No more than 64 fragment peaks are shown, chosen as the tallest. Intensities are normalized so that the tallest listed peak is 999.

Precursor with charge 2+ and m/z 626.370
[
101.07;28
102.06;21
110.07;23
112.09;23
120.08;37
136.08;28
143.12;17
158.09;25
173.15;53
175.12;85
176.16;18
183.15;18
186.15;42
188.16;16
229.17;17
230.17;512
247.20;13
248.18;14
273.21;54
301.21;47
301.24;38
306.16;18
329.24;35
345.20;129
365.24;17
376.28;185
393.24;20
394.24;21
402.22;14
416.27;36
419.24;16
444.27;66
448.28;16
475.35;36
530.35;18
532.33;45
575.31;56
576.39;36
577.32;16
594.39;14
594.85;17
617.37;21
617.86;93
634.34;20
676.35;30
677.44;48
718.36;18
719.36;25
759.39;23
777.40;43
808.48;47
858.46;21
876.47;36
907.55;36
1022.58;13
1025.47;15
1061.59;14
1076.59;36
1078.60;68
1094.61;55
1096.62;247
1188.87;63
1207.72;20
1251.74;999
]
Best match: (tmt)-DVMTTVK(tmt)
Assignment confidence: 0.99
PTMs: a TMT 6/10/11-plex tag on the N-terminus and a TMT 6/10/11-plex tag on K7
Elemental formula: C49[13C]8H100N10[15N]2O16S
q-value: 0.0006
Protein: ABC transporter substrate-binding protein (ttg2D, Q0K680)
Position in protein: 41-47
Peptide ends: one end was not made by the enzyme
Peak annotations: 376.28 (y1); 475.35 (y2); 576.39 (y3); 677.44 (y4); 808.48 (y5); 907.55 (y6); 345.20 (b1); 444.27 (b2); 575.31 (b3); 676.35 (b4); 777.40 (b5); 876.47 (b6); 759.39 (b5-H2O); 858.46 (b6-H2O); 416.27 (a2); 617.37 (precursor-H2O^2); 617.86 (precursor-NH3^2); 1251.74 (precursor); 230.17 (intact tag)

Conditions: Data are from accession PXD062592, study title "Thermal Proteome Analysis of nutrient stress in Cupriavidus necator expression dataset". Organism(s): Cupriavidus necator H16. The sample: strain: H16; material: cells. Digestion: trypsin. Mass spectrometer: Q Exactive. Multiply charged fragments may be listed at their singly charged m/z, since the data were charge-deconvoluted.